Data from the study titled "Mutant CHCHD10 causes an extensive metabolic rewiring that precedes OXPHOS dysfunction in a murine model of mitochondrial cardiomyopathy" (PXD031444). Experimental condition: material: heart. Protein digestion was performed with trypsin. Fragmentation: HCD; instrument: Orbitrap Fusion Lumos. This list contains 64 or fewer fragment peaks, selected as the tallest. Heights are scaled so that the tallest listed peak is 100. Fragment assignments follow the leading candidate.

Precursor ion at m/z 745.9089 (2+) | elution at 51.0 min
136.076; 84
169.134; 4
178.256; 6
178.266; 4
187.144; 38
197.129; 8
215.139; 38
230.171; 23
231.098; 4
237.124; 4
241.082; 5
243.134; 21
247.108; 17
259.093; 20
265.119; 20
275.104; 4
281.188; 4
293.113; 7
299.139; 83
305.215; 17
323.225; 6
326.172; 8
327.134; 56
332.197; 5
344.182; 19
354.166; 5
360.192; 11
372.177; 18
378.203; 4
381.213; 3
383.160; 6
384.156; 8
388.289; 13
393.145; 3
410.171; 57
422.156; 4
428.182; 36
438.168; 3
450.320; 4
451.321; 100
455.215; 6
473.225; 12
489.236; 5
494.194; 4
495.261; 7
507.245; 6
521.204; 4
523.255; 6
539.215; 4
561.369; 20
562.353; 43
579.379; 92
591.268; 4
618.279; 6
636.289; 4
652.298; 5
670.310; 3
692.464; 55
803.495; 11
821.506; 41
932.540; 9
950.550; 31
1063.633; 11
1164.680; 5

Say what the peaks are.
451.321 y1+ +K[TMTpro]; 579.379 y2+ +Q; 692.464 y3+ +I; 821.506 y4+ +E; 950.550 y5+ +E; 1063.633 y6+ +L; 1164.680 y7+ +T; 327.134 b2+ +YY; 428.182 b3+ +T; 670.310 b5+ +LE; 561.369 y2-H2O+; 562.353 y2-NH3+; 803.495 y4-H2O+; 932.540 y5-H2O+; 410.171 b3-H2O+; 523.255 b4-H2O+; 652.298 b5-H2O+; 299.139 a2+; 187.144 int. TL-CO; 197.129 int. TL-H2O; 215.139 int. TL; 231.098 int. EE-CO; 237.124 int. YT-CO; 241.082 int. EE-H2O; 243.134 int. LE; 247.108 int. YT-H2O; 259.093 int. EE; 265.119 int. YT; 326.172 int. TLE-H2O; 344.182 int. TLE; 354.166 int. LEE-H2O; 360.192 int. YTL-H2O; 372.177 int. LEE; 378.203 int. YTL; 473.225 int. TLEE; 507.245 int. YTLE; 136.076 Imm-Y; 305.215 intact tag

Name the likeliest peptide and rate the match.
YYTLEEIQK[TMTpro] (firm)

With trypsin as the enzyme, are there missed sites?
Zero.

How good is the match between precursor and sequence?
The expected m/z is 745.9067, making the error +2.9 ppm.